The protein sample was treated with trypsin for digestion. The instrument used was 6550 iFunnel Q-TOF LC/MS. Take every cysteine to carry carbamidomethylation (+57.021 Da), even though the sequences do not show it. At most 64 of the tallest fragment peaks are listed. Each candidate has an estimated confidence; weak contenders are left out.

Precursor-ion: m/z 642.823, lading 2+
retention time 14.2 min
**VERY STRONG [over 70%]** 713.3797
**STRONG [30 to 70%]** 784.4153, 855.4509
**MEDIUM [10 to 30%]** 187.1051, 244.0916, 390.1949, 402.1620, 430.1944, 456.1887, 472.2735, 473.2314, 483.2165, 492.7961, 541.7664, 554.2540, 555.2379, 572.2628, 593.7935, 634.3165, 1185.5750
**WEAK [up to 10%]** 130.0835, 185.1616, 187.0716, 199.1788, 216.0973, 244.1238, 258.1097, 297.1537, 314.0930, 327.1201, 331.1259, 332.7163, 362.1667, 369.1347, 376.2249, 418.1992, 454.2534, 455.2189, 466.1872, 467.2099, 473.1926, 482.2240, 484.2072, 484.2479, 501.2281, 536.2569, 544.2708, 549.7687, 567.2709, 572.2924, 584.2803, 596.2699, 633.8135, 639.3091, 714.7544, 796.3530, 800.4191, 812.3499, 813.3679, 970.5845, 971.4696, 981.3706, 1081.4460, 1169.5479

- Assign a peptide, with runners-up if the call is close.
  VSQDAAPGSPLDK
Match confidence: very strong

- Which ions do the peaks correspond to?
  {"713.3797": "y7", "855.4509": "y9", "784.4153": "y8", "572.2628": "b6", "483.2165": "b5-H2O", "472.2735": "y4", "1185.5750": "y12", "634.3165": "p-NH3 2+", "555.2379": "b6-NH3", "473.2314": "a5", "402.1620": "internal SQDA", "430.1944": "b4", "187.1051": "b2", "554.2540": "b6-H2O", "244.0916": "internal QD", "549.7687": "y11 2+", "567.2709": "internal PGSPLD", "813.3679": "b9", "501.2281": "b5", "484.2072": "b5-NH3", "633.8135": "p-H2O 2+", "297.1537": "b3-H2O", "544.2708": "a6", "216.0973": "internal SQ", "584.2803": "y12-H2O 2+", "244.1238": "y2-H2O", "796.3530": "b9-NH3", "187.0716": "internal DA", "130.0835": "y1-NH3"}